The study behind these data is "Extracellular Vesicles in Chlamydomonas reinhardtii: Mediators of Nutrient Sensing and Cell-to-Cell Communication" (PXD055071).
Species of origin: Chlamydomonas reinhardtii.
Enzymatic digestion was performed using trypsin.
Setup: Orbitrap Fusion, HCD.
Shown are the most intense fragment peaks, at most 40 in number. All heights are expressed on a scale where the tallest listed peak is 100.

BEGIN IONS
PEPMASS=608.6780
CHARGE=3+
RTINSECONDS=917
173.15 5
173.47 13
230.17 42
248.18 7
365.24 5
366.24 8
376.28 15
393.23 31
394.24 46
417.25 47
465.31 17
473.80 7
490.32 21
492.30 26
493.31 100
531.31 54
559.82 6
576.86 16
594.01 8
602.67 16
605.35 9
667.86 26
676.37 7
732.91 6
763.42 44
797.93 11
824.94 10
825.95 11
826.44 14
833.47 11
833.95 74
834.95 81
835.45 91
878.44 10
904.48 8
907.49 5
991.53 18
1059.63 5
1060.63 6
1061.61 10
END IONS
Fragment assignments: y1 +K[+229.1629] at 376.28, y2 +N at 490.32, y3 +D at 605.35, y5 +GT at 763.42, y6 +D at 878.44, y7 +L at 991.53, b3 2+ +[+229.1629]-MK[+229.1629]D at 417.25, b4 2+ +L at 473.80, b5 +D at 1061.61, b5 2+ at 531.31, b6 2+ +G at 559.82, b8 2+ +TD at 667.86, precursor-H2O 3+ at 602.67, intact tag at 230.17
Peptide matches: {"[+229.1629]-MK[+229.1629]DLDGTDNK[+229.1629]": "99%"}
PTMs: a TMT 6/10/11-plex tag on the N-terminus, a TMT 6/10/11-plex tag on K2 and a TMT 6/10/11-plex tag on K10
Molecular formula: C69[13C]12H137N16[15N]3O25S
Calculated mass: 1823.0067 Da
Precursor mass error: +3.0 ppm
Bond coverage: 7 of 9
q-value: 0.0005